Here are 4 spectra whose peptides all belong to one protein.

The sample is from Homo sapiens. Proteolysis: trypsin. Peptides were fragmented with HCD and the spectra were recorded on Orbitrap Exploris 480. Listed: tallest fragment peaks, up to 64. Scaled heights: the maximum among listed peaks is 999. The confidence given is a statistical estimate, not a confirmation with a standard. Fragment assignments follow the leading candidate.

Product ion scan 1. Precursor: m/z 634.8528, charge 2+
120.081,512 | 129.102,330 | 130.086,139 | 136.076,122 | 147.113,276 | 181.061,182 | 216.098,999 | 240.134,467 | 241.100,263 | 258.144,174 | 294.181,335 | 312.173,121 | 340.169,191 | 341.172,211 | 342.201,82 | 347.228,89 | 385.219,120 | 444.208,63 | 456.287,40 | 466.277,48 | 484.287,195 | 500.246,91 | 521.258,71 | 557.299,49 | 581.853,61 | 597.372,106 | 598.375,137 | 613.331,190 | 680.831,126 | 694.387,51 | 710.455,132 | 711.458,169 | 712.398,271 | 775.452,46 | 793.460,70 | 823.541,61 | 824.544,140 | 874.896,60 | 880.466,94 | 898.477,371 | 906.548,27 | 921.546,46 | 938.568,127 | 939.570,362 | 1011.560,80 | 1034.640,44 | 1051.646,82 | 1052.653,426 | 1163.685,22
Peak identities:
y1+ 147.113
y3+ 385.219
y4+ 500.246
y5+ 613.331
y6+ 712.398
y7+ 898.477
y8+ 1011.560
b3+ 258.144
y1-H2O+ 129.102
y1-NH3+ 130.086
y6-H2O+ 694.387
y7-H2O+ 880.466
b3-H2O+ 240.134
Candidates, best first:
- GSLLWVLDHTK, high, 99%

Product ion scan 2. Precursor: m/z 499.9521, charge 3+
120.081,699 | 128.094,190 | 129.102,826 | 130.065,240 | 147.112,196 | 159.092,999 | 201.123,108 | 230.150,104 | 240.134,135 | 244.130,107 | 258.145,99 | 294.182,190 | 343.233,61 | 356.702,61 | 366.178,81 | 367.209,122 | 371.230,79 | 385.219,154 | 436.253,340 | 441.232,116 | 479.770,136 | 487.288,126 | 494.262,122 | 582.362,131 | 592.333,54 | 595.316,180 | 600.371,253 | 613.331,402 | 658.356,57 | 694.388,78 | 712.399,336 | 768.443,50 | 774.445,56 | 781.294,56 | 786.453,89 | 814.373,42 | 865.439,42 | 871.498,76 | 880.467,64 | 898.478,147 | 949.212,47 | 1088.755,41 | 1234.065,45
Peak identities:
y1+ 147.112
y3+ 385.219
y5+ 613.331
y6+ 712.399
y6++ 356.702
y7+ 898.478
b2+ 230.150
b5+ 487.288
b6+ 600.371
b7+ 786.453
y1-H2O+ 129.102
y3-H2O+ 367.209
y5-H2O+ 595.316
y6-H2O+ 694.388
y7-H2O+ 880.467
y7-NH3++ 441.232
b6-H2O+ 582.362
b7-H2O+ 768.443
int. SL 201.123
int. GSL-H2O 240.134
int. GSL 258.145
int. LDH 366.178
int. GSLL 371.230
Imm-W 159.092
Candidates, best first:
- TKGSLLWVLDHTK, high, 99%

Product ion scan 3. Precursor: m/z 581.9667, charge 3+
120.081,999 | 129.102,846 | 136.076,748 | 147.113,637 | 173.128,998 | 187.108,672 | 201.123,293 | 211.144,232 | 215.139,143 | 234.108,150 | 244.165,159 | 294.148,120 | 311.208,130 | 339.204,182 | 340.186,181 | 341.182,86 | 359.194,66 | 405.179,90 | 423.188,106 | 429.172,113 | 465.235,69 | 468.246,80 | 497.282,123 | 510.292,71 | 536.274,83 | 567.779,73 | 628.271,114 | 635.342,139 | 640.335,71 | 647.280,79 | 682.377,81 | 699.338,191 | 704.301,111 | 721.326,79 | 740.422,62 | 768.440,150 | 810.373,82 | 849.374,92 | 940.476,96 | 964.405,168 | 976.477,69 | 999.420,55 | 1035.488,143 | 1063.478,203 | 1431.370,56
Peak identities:
y1+ 147.113
y2+ 294.148
y3+ 423.188
y4+ 536.274
y5+ 699.338
y7+ 940.476
y10++ 640.335
b2+ 201.123
b4+ 465.235
y1-H2O+ 129.102
y3-CH4SO+ 359.194
y3-H2O+ 405.179
y5-CH4SO+ 635.342
y6-NH3+ 810.373
a2+ 173.128
int. PLE 340.186
Imm-Y 136.076
Candidates, best first:
- SIYTPLELQYIEM[Oxidation]K, high, 99%

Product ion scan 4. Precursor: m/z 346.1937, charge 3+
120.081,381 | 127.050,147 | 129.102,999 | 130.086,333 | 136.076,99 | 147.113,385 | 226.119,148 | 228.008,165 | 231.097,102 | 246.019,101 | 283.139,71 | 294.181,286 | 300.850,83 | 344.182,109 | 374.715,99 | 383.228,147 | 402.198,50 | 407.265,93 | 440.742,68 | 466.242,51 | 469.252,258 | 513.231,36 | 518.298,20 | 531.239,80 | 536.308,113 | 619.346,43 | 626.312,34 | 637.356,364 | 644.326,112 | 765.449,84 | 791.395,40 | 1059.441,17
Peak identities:
y1+ 147.113
y2+ 294.181
y3+ 407.265
y4+ 536.308
y5+ 637.356
y6+ 765.449
y6++ 383.228
y7++ 440.742
y8++ 469.252
y1-NH3+ 130.086
y4-H2O+ 518.298
y5-H2O+ 619.346
y6-NH3++ 374.715
a2+ 129.102
int. TE 231.097
int. TEL 344.182
int. GDKT 402.198
Imm-F 120.081
Candidates, best first:
- VGDKTELFK, high, 99%

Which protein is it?
DNA mismatch repair protein Msh3 (MSH3, P20585).

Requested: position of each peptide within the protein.
SIYTPLELQYIEMK (227-240), TKGSLLWVLDHTK (556-568), GSLLWVLDHTK (558-568), VGDKTELFK (696-704).

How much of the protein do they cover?
Coverage by residue: 36 of 1137 (3%).